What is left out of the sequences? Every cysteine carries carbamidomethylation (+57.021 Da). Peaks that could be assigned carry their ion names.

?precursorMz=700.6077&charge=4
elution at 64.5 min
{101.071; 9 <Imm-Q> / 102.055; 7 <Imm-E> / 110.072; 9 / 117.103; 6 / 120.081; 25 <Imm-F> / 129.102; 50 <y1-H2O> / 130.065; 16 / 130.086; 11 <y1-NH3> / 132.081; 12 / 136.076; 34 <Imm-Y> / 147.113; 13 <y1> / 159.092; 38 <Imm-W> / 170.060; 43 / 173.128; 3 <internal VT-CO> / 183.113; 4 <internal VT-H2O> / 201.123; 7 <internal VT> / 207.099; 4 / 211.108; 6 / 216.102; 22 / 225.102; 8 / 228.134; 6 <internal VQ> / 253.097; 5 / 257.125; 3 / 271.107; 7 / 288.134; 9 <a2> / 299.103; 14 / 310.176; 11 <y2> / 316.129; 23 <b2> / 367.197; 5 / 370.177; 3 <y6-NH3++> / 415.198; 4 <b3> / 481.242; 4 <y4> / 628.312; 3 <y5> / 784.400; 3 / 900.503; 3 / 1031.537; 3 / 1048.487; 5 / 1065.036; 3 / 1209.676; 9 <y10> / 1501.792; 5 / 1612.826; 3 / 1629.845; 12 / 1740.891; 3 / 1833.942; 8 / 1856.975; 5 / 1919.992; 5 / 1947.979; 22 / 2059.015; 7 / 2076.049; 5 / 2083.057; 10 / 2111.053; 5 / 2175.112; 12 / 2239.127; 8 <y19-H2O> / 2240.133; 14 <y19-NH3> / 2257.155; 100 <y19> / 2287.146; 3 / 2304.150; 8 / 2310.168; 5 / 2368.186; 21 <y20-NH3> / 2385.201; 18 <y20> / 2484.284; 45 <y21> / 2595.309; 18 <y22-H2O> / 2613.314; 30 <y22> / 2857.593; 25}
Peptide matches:
1) WEVQPATFRCVTDRLAIQFGNYK	high
PTMs: only the fixed ones | Calculated monoisotopic mass: 2798.3963 Da | Intensity explained: 62% | Cleavages seen: 9 of 22 | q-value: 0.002 | Protein: Biglycan (Bgn, P28653) | Organism: Mus musculus | Neutral mass: 2798.402 Da | Order not shown by the fragments: P5-D13, R14-Q18, G20-N21

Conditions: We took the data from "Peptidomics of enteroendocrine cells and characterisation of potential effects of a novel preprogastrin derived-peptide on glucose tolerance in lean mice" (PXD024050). This one is from Mus musculus. Digestion: none; peptides measured without protease treatment. The data come from Q Exactive.